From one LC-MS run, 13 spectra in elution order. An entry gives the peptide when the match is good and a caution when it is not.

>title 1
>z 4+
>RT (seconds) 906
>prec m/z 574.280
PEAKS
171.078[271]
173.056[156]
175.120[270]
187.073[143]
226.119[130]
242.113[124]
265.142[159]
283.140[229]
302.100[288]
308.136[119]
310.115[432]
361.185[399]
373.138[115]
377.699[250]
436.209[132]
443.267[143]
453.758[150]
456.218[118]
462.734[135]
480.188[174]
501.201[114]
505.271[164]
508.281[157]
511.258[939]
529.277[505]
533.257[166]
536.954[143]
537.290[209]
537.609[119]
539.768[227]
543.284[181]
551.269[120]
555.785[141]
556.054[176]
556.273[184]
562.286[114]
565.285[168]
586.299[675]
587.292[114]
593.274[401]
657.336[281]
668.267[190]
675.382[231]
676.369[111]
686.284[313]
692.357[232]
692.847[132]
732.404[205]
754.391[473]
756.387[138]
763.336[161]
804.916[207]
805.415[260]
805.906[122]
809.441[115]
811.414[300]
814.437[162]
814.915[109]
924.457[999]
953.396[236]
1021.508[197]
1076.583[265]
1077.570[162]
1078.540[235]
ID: no confident match

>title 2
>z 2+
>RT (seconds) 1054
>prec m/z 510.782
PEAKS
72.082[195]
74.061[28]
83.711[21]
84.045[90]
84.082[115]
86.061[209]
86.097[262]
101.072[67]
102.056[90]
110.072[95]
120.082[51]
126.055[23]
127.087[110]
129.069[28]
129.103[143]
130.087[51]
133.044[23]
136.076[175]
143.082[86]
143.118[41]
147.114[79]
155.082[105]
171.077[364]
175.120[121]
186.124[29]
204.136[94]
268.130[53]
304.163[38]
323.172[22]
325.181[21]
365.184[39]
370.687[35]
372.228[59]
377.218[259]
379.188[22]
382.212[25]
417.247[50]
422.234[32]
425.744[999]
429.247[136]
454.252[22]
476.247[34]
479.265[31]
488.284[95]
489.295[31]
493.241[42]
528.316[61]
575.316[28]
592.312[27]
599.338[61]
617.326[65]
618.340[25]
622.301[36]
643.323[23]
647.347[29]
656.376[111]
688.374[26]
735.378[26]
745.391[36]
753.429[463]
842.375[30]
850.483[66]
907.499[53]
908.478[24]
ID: EAAKKQAM(+15.99)K
How sure: strong, 90%
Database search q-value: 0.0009
Source protein: Nuclear speckle splicing regulatory protein 1 (NSRP1, Q9H0G5)
Residues whose order the peaks leave open: E1-K5, A7-M8
Labelled peaks: Imm-E-18 = 84.045; Imm-K-17 = 84.082; Imm-Q = 101.072; a_1 = 102.056; y_1-18 = 129.103; y_1-17 = 130.087; y_1 = 147.114; y_3 = 365.184; b_4-18 = 382.212; y_4-64 = 429.247; y_4 = 493.241; b_5 = 528.316; b_6 = 656.376

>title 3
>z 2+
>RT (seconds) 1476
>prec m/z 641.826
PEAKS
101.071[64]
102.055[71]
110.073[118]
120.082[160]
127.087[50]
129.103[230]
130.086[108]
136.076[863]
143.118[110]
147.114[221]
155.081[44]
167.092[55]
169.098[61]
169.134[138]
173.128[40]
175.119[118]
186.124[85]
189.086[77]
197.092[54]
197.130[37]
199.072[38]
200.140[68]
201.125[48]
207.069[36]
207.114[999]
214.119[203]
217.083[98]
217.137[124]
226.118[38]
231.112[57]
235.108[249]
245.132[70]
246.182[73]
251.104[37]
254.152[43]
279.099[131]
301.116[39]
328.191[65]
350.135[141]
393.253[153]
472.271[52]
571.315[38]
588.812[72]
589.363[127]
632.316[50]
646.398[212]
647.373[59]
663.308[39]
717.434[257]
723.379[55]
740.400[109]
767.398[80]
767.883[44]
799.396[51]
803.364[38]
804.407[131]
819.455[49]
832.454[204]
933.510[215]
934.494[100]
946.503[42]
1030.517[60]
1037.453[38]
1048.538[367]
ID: AYDTDAGPVFVK
How sure: very strong, 99%
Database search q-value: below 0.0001
Source protein: Fructosamine-3-kinase (FN3K, Q9H479)
Residues whose order the peaks leave open: A1-Y2, P8-V9
Labelled peaks: Imm-F = 120.082; internal-GP-28 = 127.087; y_1-18 = 129.103; y_1-17 = 130.086; Imm-Y = 136.076; y_1 = 147.114; internal-GP = 155.081; internal-PV-28 = 169.134; internal-DT-28 = 189.086; internal-PV = 197.130; internal-DT-18 = 199.072; a_2 = 207.114; internal-DT = 217.083; internal-AGP = 226.118; b_2 = 235.108; y_2 = 246.182; internal-YD-28 = 251.104; internal-GPV = 254.152; internal-YD = 279.099; b_3 = 350.135; y_3 = 393.253; y_5 = 589.363; y_6 = 646.398; y_7 = 717.434; y_8 = 832.454; y_9 = 933.510; y_10-18 = 1030.517; b_10 = 1037.453; y_10 = 1048.538

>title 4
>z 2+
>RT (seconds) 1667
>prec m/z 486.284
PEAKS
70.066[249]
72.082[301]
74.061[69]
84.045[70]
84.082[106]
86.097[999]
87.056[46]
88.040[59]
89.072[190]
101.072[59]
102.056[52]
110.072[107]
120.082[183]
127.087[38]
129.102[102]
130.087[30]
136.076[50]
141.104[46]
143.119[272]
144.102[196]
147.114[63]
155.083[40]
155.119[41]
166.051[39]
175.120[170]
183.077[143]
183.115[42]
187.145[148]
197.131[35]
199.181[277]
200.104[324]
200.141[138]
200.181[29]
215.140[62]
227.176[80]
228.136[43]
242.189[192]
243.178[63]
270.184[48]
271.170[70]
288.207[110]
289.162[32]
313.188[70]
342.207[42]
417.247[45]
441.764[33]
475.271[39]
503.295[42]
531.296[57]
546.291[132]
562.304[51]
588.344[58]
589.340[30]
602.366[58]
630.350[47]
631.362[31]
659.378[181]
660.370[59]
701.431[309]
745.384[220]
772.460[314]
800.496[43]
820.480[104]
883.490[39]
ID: AQLLEELR
How sure: very strong, 99%
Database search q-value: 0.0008
Source protein: Probable thioesterase PNKD (PNKD, Q8N490)
Residues whose order the peaks leave open: A1-Q2
Labelled peaks: Imm-E-18 = 84.045; Imm-L/I = 86.097; Imm-Q = 101.072; Imm-E = 102.056; y_1 = 175.120; b_2-17 = 183.077; b_2 = 200.104; y_2 = 288.207; b_3 = 313.188; y_3 = 417.247; y_4 = 546.291; y_5 = 659.378; y_6 = 772.460; y_7-17 = 883.490

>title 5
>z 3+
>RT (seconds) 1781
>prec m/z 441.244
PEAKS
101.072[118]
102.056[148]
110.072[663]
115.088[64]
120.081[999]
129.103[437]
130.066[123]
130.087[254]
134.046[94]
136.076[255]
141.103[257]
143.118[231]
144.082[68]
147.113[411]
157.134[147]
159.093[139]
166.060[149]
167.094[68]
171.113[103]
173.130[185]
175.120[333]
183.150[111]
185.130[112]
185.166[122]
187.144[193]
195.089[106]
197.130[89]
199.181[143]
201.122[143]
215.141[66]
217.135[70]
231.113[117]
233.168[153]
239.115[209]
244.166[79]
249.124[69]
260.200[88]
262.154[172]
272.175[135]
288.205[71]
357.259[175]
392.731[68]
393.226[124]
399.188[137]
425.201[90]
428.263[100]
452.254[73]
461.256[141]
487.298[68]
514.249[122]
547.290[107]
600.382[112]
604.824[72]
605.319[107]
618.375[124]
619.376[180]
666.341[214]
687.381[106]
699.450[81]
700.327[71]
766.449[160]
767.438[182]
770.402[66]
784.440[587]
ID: IWTHPGWSPLK
How sure: strong, 95%
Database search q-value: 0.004
Source protein: U4/U6 small nuclear ribonucleoprotein Prp4 (PRPF4, O43172)
Residues whose order the peaks leave open: W2-T3, G6-S8
Labelled peaks: Imm-H = 110.072; y_1-18 = 129.103; y_1-17 = 130.087; y_1 = 147.113; Imm-W = 159.093; y_2 = 260.200; a_2 = 272.175; y_3 = 357.259; y_7(2+) = 392.731; y_8-18(2+) = 452.254; y_8(2+) = 461.256; y_10(2+) = 604.824; y_10(2+) M+1 = 605.319; y_6 = 687.381; y_7 = 784.440

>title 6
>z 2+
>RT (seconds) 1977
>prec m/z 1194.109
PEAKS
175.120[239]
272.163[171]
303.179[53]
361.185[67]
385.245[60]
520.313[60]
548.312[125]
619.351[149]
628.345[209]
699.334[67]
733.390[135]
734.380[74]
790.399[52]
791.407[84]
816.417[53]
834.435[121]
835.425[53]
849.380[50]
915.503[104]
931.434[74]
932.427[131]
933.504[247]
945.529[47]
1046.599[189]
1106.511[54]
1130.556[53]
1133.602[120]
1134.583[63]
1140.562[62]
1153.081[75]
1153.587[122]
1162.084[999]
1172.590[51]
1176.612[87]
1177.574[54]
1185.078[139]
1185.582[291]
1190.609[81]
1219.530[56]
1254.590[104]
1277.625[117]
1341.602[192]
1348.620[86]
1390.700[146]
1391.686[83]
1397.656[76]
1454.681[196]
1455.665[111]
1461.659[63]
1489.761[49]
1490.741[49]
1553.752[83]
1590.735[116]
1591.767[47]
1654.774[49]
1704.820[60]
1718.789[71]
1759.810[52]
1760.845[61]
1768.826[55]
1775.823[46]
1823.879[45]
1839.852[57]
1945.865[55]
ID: unknown

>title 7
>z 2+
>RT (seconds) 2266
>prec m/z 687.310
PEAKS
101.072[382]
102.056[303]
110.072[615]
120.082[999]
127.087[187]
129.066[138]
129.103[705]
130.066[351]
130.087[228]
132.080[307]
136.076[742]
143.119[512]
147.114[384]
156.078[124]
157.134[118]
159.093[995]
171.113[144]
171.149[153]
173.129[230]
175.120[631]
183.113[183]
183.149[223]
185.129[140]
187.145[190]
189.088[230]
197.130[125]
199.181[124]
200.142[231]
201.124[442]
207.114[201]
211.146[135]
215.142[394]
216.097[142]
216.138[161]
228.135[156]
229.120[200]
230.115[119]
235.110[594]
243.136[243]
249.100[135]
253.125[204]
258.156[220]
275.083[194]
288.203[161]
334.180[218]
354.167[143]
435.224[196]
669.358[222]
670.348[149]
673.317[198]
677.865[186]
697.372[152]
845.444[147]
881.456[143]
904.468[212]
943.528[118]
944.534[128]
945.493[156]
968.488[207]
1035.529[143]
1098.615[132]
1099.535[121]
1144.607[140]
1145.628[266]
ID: NC(+57.02)MSEFM(+15.99)GLIR
How sure: strong, 90%
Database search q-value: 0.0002
Source protein: Homogentisate 1,2-dioxygenase (HGD, Q93099)
Residues whose order the peaks leave open: N1-C2, E5-L9
Labelled peaks: Imm-E = 102.056; Imm-F = 120.082; y_1 = 175.120; b_2 = 275.083; y_2 = 288.203; y_7 = 881.456; y_8 = 968.488; y_9-64 = 1035.529; y_9 = 1099.535

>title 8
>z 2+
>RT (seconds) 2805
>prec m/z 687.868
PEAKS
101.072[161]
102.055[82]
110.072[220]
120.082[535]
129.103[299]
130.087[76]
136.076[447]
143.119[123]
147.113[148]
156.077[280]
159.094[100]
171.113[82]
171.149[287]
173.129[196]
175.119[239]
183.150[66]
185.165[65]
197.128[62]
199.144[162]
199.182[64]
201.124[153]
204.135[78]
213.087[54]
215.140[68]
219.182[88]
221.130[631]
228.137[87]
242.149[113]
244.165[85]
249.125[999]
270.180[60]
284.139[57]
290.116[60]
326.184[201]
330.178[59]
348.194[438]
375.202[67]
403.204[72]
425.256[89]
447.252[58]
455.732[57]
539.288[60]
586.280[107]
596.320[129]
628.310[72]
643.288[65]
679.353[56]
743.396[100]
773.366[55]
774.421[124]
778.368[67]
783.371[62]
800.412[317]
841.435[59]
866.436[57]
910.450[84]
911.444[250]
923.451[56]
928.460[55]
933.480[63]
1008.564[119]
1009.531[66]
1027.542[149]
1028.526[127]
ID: not identified

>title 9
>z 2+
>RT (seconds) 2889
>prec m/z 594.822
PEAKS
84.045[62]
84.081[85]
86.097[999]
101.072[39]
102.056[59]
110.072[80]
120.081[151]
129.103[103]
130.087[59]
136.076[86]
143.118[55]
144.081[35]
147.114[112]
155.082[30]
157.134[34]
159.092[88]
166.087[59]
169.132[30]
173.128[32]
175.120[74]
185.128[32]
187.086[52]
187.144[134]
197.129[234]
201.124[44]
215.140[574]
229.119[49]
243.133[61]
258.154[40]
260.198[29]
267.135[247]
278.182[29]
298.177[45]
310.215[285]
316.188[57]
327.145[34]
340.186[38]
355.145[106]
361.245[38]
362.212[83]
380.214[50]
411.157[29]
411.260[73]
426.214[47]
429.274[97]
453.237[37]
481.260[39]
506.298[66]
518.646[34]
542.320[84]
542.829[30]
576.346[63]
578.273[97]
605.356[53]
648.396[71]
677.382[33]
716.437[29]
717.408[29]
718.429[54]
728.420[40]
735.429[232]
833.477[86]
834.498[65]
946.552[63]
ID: (-17.03)-QGWVSSSLTLK
How sure: very strong, 99%
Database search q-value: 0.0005
Source protein: Basal cell adhesion molecule (BCAM, P50895)
Residues whose order the peaks leave open: Q1-W3, S6-L8
Labelled peaks: a_1 = 84.045; Imm-K-17 = 84.081; Imm-L/I = 86.097; Imm-Q = 101.072; y_1-18 = 129.103; y_1-17 = 130.087; y_1 = 147.114; Imm-W = 159.092; y_2 = 260.198; y_6-17(2+) = 316.188; a_3 = 327.145; b_3 = 355.145; y_3 = 361.245; y_6 = 648.396; y_7-18 = 717.408; y_7 = 735.429; y_8 = 834.498

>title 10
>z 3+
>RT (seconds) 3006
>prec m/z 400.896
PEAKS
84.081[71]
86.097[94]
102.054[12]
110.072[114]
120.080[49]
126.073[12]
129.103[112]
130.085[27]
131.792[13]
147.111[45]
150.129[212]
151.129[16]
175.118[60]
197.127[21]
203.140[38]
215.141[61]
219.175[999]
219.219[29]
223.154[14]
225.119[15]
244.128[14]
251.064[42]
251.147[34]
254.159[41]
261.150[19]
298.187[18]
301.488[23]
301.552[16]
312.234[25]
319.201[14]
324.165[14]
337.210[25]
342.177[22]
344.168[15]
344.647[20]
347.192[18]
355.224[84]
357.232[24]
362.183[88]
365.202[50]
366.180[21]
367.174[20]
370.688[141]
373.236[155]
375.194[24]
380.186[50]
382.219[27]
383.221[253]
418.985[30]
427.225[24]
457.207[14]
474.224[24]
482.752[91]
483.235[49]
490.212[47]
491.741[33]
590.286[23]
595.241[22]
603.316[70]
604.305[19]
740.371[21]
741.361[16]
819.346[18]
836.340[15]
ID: no confident match

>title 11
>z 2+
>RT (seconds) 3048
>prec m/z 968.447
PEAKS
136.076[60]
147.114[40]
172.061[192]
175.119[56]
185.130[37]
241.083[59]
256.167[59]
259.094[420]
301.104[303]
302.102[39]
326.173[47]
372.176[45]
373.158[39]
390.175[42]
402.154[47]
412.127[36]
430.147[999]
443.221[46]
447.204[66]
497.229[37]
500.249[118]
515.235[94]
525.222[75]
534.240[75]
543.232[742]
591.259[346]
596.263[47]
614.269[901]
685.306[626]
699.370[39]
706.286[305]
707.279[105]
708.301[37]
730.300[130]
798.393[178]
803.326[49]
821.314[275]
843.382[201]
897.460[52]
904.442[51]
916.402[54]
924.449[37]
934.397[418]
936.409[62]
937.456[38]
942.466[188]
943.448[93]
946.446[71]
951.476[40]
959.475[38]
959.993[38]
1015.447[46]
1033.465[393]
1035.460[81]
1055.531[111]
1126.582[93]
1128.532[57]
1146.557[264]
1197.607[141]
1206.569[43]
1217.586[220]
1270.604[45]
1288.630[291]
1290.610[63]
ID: no reliable match

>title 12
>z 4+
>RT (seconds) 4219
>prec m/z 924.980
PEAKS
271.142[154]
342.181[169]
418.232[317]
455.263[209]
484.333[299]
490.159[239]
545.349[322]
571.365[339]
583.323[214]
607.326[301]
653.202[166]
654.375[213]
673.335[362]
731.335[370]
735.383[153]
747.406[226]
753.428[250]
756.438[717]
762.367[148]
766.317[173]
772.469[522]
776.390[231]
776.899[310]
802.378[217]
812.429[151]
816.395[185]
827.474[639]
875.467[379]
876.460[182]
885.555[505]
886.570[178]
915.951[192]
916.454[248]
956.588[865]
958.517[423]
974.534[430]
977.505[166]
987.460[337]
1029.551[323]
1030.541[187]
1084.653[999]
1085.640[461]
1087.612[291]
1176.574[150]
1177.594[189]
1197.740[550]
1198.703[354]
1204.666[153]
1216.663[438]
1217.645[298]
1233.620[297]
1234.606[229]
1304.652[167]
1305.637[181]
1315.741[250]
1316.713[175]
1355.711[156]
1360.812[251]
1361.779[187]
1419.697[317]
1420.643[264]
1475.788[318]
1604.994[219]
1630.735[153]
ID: AQAALQAVNSVQSGNLALAASAAAVDAGM(+15.99)AMAGQSPVLR
How sure: strong, 90%
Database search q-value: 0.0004
Source protein: Polypyrimidine tract-binding protein 1 (PTBP1, P26599)
Residues whose order the peaks leave open: A1-A3, A7-V8, N9-V25, G33-Q34, P36-R39
Labelled peaks: b_3 = 271.142; b_4 = 342.181; b_5 = 455.263; y_4 = 484.333; y_5 = 571.365; b_6 = 583.323; b_8 = 753.428; y_7 = 756.438; y_8 = 827.474; y_9 = 958.517; y_10 = 1029.551; y_11 = 1176.574; y_25-18(2+) = 1177.594; y_12 = 1233.620; y_13 = 1304.652; y_14 = 1419.697

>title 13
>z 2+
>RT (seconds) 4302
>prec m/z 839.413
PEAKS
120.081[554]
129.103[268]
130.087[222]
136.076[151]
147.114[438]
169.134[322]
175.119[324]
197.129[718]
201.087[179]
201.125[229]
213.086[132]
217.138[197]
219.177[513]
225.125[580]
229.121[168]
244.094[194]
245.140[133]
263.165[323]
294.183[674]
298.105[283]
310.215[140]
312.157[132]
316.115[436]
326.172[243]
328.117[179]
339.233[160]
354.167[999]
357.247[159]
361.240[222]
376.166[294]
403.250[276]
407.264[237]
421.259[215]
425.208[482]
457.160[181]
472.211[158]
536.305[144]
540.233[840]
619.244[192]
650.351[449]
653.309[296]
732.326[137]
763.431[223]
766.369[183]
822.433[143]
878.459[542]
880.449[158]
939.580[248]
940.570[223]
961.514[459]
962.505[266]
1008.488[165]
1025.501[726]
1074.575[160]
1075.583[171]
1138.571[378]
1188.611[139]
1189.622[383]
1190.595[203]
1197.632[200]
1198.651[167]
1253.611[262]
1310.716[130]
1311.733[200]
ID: (-17.03)-QLEADIM(+15.99)DINEIFK
How sure: very strong, 99%
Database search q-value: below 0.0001
Source protein: Syntaxin-7 (STX7, O15400)
Residues whose order the peaks leave open: Q1-L2
Labelled peaks: Imm-F = 120.081; y_1-18 = 129.103; y_1-17 = 130.087; y_1 = 147.114; a_2 = 197.129; internal-EA = 201.087; internal-DI-28 = 201.125; b_2 = 225.125; internal-DI = 229.121; internal-NE = 244.094; y_2 = 294.183; internal-EAD-18 = 298.105; internal-EAD = 316.115; a_3 = 326.172; b_3 = 354.167; y_3 = 407.264; b_4 = 425.208; y_4 = 536.305; b_5 = 540.233; y_5 = 650.351; b_6 = 653.309; y_6 = 763.431; y_7 = 878.459; y_8-17 = 1008.488; y_8 = 1025.501; y_9 = 1138.571; y_10 = 1253.611

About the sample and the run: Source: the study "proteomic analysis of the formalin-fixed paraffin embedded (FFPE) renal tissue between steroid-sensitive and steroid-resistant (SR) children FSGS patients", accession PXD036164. The sample was sourced from Homo sapiens. Protease: trypsin. The measurements used Q Exactive HF as the mass spectrometer and HCD for fragmentation.